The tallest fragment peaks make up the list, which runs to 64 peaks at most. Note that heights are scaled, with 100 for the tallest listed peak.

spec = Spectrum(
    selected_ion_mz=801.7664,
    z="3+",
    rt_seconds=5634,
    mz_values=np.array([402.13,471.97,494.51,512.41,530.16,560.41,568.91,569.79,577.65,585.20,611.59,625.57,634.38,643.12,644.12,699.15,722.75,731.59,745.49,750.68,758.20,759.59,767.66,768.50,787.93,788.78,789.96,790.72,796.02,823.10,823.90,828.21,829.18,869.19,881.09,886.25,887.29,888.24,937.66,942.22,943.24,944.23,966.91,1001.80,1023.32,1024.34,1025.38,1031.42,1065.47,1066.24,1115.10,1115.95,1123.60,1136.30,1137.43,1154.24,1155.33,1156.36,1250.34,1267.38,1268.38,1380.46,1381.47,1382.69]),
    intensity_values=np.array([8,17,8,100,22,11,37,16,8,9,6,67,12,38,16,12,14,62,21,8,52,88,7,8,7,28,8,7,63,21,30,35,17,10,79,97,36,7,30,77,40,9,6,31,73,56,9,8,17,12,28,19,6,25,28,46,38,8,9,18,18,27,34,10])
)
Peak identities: {"402.13": "y3 +QVR", "530.16": "y4 +Q", "643.12": "y5 +I", "758.20": "y6 +D", "886.25": "y7 +Q", "1023.32": "y8 +H", "731.59": "y12++", "788.78": "y13++ +N", "966.91": "y16++ +LNE", "1031.42": "y17++ +E", "471.97": "b2 +(+229.16)-LE", "585.20": "b3 +L", "699.15": "b4 +N", "828.21": "b5 +E", "942.22": "b6 +N", "1154.24": "b8 +PD", "577.65": "b8++", "1267.38": "b9 +I", "634.38": "b9++", "1380.46": "b10 +L", "759.59": "b11++ +H", "823.90": "b12++ +Q", "881.09": "b13++ +D", "937.66": "b14++ +I", "1001.80": "b15++ +Q", "1065.47": "b16++ +Q", "1115.10": "b17++ +V", "869.19": "y7-NH3", "1137.43": "b8-NH3", "568.91": "y9++ or y14+++", "625.57": "y10++ or b9-H2O++", "1136.30": "y9 or b8-H2O", "644.12": "y5 iso1", "829.18": "b5 iso1", "887.29": "y7 iso1", "943.24": "b6 iso1", "1024.34": "y8 iso1", "1155.33": "b8 iso1", "1268.38": "b9 iso1"}
Rank 1: (+229.16)-LELNENPDILHQDIQQVR
How sure: 99%
PTMs: a TMT 6/10/11-plex tag on the N-terminus | Calculated mass: 2402.2757 Da | Matched intensity: 76% | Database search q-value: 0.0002

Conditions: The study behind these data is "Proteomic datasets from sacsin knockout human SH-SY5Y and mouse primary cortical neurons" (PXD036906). The sample comes from Mus musculus. Digestion protease: trypsin. Fragmented by CID. Fragments were measured at unit resolution, so match them within 0.5 m/z.